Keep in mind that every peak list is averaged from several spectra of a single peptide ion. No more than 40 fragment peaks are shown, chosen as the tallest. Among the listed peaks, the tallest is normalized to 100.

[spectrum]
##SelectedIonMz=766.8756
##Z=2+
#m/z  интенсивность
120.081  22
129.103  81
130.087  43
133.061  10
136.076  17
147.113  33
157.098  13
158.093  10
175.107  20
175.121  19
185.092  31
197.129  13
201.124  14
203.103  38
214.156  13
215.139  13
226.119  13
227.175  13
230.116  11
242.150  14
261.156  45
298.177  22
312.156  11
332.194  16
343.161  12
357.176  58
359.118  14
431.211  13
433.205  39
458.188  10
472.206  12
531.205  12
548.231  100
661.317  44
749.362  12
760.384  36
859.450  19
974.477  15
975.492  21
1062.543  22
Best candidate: TTLDQDVVIN(+0.98)GDNK (confident)
Modifications: deamidation on N10
Formula: C63H105N17O27
Calculated mass: 1531.7366 Da
Intensity explained: 74%
Cleavages seen: 10 of 13
Peaks accounted for: y1 147.113; y2 261.156; y4 433.205; y5 548.231; y6 661.317; y7 760.384; y8 859.450; y9 974.477; b2 203.103; b4 431.211; y1-H2O 129.103; y1-NH3 130.087; y5-NH3 531.205; b2-H2O 185.092; b3-H2O 298.177; a2 175.107; internal-TL-H2O 197.129; internal-TL 215.139; internal-QDV 343.161; internal-LDQ 357.176; internal-DQD 359.118; internal-DQDV 458.188; internal-LDQD 472.206

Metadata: The specimen is from Escherichia coli. Fragmentation | HCD.